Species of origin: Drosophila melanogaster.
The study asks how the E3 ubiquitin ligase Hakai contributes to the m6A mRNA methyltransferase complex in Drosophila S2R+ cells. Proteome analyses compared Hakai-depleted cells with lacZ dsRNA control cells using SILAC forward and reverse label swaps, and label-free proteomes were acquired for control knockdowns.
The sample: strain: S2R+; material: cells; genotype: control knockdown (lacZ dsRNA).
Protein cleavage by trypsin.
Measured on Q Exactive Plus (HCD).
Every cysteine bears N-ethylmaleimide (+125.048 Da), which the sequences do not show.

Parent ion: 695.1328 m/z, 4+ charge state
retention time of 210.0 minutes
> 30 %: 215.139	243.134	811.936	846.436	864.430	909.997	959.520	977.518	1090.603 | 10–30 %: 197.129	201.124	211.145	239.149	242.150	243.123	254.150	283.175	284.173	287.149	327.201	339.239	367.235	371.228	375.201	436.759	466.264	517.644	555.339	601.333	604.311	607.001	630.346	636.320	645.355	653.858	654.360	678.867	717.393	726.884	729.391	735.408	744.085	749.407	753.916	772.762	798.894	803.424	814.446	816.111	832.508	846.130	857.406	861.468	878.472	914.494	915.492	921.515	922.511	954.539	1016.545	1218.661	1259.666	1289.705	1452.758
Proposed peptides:
* LEAEKFQIPVGIYAQLIDLNTHHK [0.99]
Monoisotopic mass: 2776.4912 Da | Precursor mass error: +3.9 ppm | Explained intensity: 56% | Cleavages seen: 14 of 23 | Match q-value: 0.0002 | Protein match: Leucine-rich PPR motif-containing protein, mitochondrial (bsf, Q9VJ86) | Location: 701-724 | Organism: Drosophila melanogaster
Marked peaks: 197.13 is internal PV, 211.15 is internal IP, 215.14 is a2, 242.15 is internal QI, 243.13 is b2, 254.15 is internal PVG, 284.17 is y2, 367.24 is internal IPVG, 601.33 is internal PVGIYA, 607.00 is y16³⁺, 636.32 is y5, 645.36 is y11²⁺, 726.88 is y12²⁺, 749.41 is y6, 803.42 is y14-NH3²⁺, 811.94 is y14²⁺, 846.44 is b7, 861.47 is y15²⁺, 864.43 is y7, 910.00 is y16²⁺, 959.52 is b8, 977.52 is y8, 1090.60 is y9, 1218.66 is y10, 1259.67 is y22-NH3²⁺, 1289.71 is y11, 1452.76 is y12